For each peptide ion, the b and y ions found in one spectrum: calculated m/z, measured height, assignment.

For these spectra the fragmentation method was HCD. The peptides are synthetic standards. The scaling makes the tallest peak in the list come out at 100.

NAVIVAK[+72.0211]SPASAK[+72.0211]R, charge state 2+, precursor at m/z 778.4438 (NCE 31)
175.12=18 = y1
186.09=37 = b2
285.16=100 = b3
375.24=3 = y2
398.24=39 = b4
446.27=3 = y3
494.77=1 = y8++
497.31=8 = b5
533.30=4 = y4
568.35=6 = b6
604.34=2 = y5
636.37=1 = y11++
701.39=43 = y6
768.46=3 = b7
788.43=65 = y7
855.49=1 = b8
988.54=33 = y8
1059.58=57 = y9
1158.65=44 = y10
1271.73=31 = y11
1370.80=1 = y12

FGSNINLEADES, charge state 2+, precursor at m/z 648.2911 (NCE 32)
106.05=100 = y1
205.10=26 = b2
235.09=44 = y2
292.13=13 = b3
350.12=10 = y3
406.17=36 = b4
421.16=14 = y4
519.26=56 = b5
550.20=13 = y5
633.30=29 = b6
746.38=34 = b7
777.33=8 = y7
875.43=25 = b8
946.46=5 = b9
1061.49=16 = b10
1091.49=2 = y10
1190.53=4 = b11

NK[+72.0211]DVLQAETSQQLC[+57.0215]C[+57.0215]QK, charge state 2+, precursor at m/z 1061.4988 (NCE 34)
147.11=5 = y1
275.17=5 = y2
315.17=77 = b2
430.19=100 = b3
529.26=42 = b4
642.35=8 = b5

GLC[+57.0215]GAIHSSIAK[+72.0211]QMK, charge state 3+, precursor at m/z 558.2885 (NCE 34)
147.11=27 = y1
171.11=37 = b2
278.15=23 = y2
388.16=8 = b4
406.21=23 = y3
459.20=11 = b5
551.29=53 = y9++
606.33=26 = y4
607.83=12 = y10++
643.35=11 = y11++
671.86=53 = y12++
677.37=49 = y5
709.35=4 = b7
790.45=19 = y6
877.48=41 = y7
883.41=7 = b9
964.51=100 = y8
1101.57=65 = y9
1214.66=8 = y10

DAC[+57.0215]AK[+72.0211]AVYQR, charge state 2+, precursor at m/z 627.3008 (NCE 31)
175.12=100 = y1
187.07=24 = b2
303.18=20 = y2
418.73=6 = y6++
466.24=43 = y3
540.24=1 = b9++
565.31=14 = y4
618.26=3 = b5
636.35=42 = y5
836.46=20 = y6
907.50=19 = y7
1067.53=4 = y8
1079.48=58 = b9

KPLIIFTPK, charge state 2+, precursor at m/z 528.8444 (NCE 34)
147.11=23 = y1
226.15=37 = b2
244.17=100 = y2
339.24=9 = b3
345.21=21 = y3
407.27=1 = b7++
452.32=11 = b4
455.79=4 = b8++
464.80=27 = y8++
492.28=18 = y4
565.41=6 = b5
605.37=29 = y5
712.48=9 = b6
718.45=50 = y6
813.52=25 = b7
831.53=42 = y7
910.58=16 = b8
928.59=93 = y8

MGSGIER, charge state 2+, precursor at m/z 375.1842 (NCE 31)
175.12=21 = y1
189.07=17 = b2
237.64=1 = y4++
276.10=3 = b3
281.15=2 = y5++
304.16=6 = y2
333.12=1 = b4
417.25=4 = y3
474.27=15 = y4
561.30=39 = y5
575.25=1 = b6
618.32=100 = y6

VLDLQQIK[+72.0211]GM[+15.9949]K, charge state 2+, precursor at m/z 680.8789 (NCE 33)
147.11=36 = y1
213.16=54 = b2
294.15=9 = y2
328.19=100 = b3
351.17=55 = y3
441.27=5 = b4
551.29=57 = y4
569.33=7 = b5
664.37=33 = y5
697.39=6 = b6
792.43=38 = y6
920.49=36 = y7
1033.57=21 = y8
1148.60=63 = y9
1261.68=8 = y10

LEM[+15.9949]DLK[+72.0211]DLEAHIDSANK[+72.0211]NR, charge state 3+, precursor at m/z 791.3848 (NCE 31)
175.12=100 = y1
243.13=80 = b2
289.16=18 = y2
390.17=57 = b3
467.22=2 = b7++
489.28=23 = y3
505.20=30 = b4
563.78=45 = y9++
599.30=53 = y10++
603.32=12 = y4
618.28=2 = b5
663.82=7 = y11++
674.36=31 = y5
720.37=50 = y12++
761.39=42 = y6
777.88=93 = y13++
806.38=10 = b13++
849.90=3 = b14++
876.42=54 = y7
877.94=77 = y14++
933.42=21 = b7
934.48=74 = y15++
989.50=96 = y8
991.99=96 = y16++
1046.51=4 = b8
1065.51=54 = y17++
1099.52=4 = b18++
1126.56=46 = y9
1175.55=9 = b9
1197.60=32 = y10
1326.64=11 = y11
1383.65=3 = b11
1554.75=8 = y13